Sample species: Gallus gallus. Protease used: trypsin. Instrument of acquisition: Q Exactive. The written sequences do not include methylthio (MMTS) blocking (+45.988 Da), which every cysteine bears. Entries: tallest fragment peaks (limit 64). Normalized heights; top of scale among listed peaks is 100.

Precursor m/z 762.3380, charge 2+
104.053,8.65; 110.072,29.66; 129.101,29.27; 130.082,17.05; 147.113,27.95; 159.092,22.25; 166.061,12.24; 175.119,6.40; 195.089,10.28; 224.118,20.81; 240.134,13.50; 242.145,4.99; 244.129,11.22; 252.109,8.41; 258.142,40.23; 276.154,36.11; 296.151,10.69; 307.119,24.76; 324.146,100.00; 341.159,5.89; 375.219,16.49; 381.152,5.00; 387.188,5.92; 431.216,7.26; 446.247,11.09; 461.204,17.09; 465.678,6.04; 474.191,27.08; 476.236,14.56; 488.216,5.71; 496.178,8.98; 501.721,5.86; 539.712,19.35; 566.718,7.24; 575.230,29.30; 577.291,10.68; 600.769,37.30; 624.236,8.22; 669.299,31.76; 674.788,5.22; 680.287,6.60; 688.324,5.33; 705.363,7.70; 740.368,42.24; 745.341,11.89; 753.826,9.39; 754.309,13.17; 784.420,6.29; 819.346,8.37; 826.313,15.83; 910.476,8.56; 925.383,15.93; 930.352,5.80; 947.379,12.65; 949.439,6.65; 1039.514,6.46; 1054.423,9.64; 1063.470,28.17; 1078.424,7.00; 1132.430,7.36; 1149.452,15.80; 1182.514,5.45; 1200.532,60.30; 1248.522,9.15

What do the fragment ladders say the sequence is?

The precursor has m/z 762.3380 and charge 2+, which gives a neutral mass of 1522.661 Da.

y series read C-terminus first; origin at water plus a proton (19.018):
y1 147.113: +128.095 = K
y2 276.154: +129.041 = E
y? 705.363: +429.209 = an open gap
y? 949.439: +244.076 = possibly D + E, or M(+15.99) + P
y? 1063.470: +114.031 = N
y? 1200.532: +137.062 = H
From the last y ion to the whole peptide (MH+): 323.14 = possibly H + W

b series, reading in from the N-terminus, initial value a proton (1.007):
b2 324.146: +323.139 = possibly H + W
b3 461.204: +137.058 = H
b? 947.379: +486.175 = an open gap
b? 1078.424: +131.045 = M
b? 1149.452: +71.028 = A
b? 1248.522: +99.070 = V
Last b ion to whole peptide (MH+, less water): 257.14 = possibly A + W, or E + K, or R + T

Joining the ladders at b 947.379 and y 705.363: 128.07 = Q

Sequence with mass gaps: [323.139]HN[244.076]QMAVEK.

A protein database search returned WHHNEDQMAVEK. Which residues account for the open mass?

WH accounts for the 323.139 gap (calc. 323.138).
ED accounts for the 244.076 gap (calc. 244.070).
Peptide mass: 1522.662 Da (calculated).

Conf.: very high, 99%
What each peak is:
324.146: b2
1200.532: y10
258.142: y2-18
600.769: y10(2+)
276.154: y2
669.299: y11(2+)
110.072: Imm-H
575.230: b9(2+)
129.101: y1-18
1063.470: y9
147.113: y1
474.191: b7(2+)
159.092: Imm-W
539.712: b8(2+)
461.204: b3
1149.452: b9
947.379: b7
296.151: a2
753.826: precursor-17(2+)
1248.522: b10
496.178: HNED internal
104.053: Imm-M
252.109: HN internal
705.363: y6
1132.430: b9-17
566.718: b9-17(2+)
1078.424: b8
949.439: y8
680.287: b11-18(2+)
465.678: b7-17(2+)
930.352: b7-17
1182.514: y10-18
381.152: HNE internal